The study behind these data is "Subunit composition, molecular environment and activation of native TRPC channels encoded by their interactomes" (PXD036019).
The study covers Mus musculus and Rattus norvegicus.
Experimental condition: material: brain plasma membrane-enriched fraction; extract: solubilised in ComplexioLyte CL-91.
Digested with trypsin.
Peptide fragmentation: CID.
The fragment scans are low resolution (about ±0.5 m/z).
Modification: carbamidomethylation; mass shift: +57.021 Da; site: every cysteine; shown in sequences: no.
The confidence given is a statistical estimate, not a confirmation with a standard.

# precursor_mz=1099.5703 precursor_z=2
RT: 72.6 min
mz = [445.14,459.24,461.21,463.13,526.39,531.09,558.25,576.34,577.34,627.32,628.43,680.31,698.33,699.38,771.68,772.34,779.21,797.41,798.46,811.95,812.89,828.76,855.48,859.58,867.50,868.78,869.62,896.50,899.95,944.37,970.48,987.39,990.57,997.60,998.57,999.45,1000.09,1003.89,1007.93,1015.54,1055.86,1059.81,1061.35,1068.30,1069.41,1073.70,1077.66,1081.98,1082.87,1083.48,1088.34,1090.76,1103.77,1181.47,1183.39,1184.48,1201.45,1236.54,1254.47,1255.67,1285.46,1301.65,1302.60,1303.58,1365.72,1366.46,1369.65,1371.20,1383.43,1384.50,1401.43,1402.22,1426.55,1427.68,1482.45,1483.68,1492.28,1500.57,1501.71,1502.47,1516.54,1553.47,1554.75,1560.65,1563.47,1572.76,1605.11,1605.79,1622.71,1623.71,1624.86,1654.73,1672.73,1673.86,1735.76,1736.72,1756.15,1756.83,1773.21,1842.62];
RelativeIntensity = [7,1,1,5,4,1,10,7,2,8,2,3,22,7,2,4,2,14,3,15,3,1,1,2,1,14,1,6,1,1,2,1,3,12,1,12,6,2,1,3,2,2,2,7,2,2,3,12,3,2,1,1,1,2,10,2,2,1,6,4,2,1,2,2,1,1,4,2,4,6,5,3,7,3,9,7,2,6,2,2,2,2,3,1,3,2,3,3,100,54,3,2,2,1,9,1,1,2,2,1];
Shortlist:
  TVYVLPVGDADATVVATTSYR (0.99)
Modified residues: none; Formula: C98H156N24O33; Error: -0.3 ppm; Intensity explained: 70%; Cleavages seen: 11 of 20; From protein: MAP6 domain containing 1 (Map6d1, A0ABK0L8G5); Protein positions: 107-127; Measured neutral mass: 2197.126 Da
Explained peaks:
  445.14 b4-H2O
  463.13 b4
  558.25 b5-H2O
  576.34 b5
  577.34 b5 13C
  627.32 y5
  628.43 y5 13C
  680.31 y6-H2O
  698.33 y6
  699.38 y6 13C
  772.34 b7
  797.41 y7
  798.46 y7 13C
  811.95 y16++
  868.78 y17++
  896.50 y8
  997.60 y9 or b10-H2O
  999.45 y19++
  1015.54 b10
  1183.39 y11
  1184.48 y11 13C
  1254.47 y12
  1255.67 y12 13C
  1302.60 b13
  1303.58 b13 13C
  1369.65 y13
  1426.55 y14
  1427.68 y14 13C
  1500.57 b15
  1501.71 b15 13C
  1605.79 y16-NH3
  1622.71 y16
  1623.71 y16 13C
  1735.76 y17
  1736.72 y17 13C